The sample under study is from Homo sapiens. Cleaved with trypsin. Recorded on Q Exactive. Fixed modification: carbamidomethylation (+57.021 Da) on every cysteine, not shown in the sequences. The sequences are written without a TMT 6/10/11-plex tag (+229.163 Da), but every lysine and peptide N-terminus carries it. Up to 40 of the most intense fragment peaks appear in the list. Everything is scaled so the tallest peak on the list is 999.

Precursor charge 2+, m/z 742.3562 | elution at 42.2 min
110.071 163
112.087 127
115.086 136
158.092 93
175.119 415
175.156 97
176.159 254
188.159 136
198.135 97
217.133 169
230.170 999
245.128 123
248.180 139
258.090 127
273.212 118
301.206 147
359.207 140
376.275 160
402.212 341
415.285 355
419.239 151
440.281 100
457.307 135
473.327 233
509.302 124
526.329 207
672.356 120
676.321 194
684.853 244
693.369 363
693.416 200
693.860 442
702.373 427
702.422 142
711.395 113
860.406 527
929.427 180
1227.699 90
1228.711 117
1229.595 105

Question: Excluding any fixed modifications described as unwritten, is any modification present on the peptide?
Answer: Affirmative: phosphorylation on S3.

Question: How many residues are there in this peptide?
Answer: Residues: 10.

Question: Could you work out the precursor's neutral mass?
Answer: Using (m/z − 1.00728) × 2, the mass is 1482.698 Da.

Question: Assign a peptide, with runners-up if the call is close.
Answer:
1) ARS[+79.9663]PSPCPFR: 0.99

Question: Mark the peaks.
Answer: R-NH3 immonium 112.09; y1-NH3 158.09; y1 175.12; cleaved tag 230.17; a1 273.21; b1 301.21; y3-NH3 402.21; y3 419.24; b2-NH3 440.28; b2 457.31; b3-H3PO4 526.33; y5 676.32; precursor-H3PO4++ 693.37; y7 860.41; y8-H3PO4 929.43

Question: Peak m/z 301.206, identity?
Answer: At m/z 301.206 the ion is b1, which denotes the first residue (A), charge 1+.

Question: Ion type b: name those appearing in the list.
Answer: b1 and b2.